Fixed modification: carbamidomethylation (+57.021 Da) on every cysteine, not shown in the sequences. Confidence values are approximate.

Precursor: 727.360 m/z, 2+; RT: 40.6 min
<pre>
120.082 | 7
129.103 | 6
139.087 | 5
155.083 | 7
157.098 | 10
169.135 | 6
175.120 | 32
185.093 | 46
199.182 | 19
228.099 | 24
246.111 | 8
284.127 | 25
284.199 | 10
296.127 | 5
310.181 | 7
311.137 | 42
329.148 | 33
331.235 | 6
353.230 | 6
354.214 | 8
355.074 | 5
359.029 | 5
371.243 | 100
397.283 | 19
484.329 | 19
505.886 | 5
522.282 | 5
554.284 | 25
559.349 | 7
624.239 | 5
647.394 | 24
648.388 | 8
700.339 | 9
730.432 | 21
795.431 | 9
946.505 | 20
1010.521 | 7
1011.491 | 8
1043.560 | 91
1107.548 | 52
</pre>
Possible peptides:
  SGTTPSEM[Oxidation]YLPVR [0.99]
PTMs: oxidation on M8
Theoretical neutral mass: 1452.6919 Da
Cleavages seen: 6 of 12
Source protein: Arf-GAP with SH3 domain, ANK repeat and PH domain-containing protein 3 (ASAP3, Q8TDY4)
Location: 835-847
Protein's organism: Homo sapiens
Order taken from the database: S1-T3, P5-M8, P11-V12
Matched peaks: 371.243 = y3, 1043.560 = y9-CH4SO, 185.093 = internal PS, 329.148 = b4-H2O, 175.120 = y1, 554.284 = y9++, 647.394 = y5, 228.099 = b3-H2O, 730.432 = y6-CH4SO, 946.505 = y8-CH4SO, 484.329 = y4, 157.098 = internal PS-CO, 354.214 = y3-NH3, 246.111 = b3, 353.230 = y3-H2O, 624.239 = internal PSEM[Oxidation]Y, 522.282 = y9-CH4SO++

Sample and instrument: The material is from Homo sapiens. Which fragmentation method? HCD.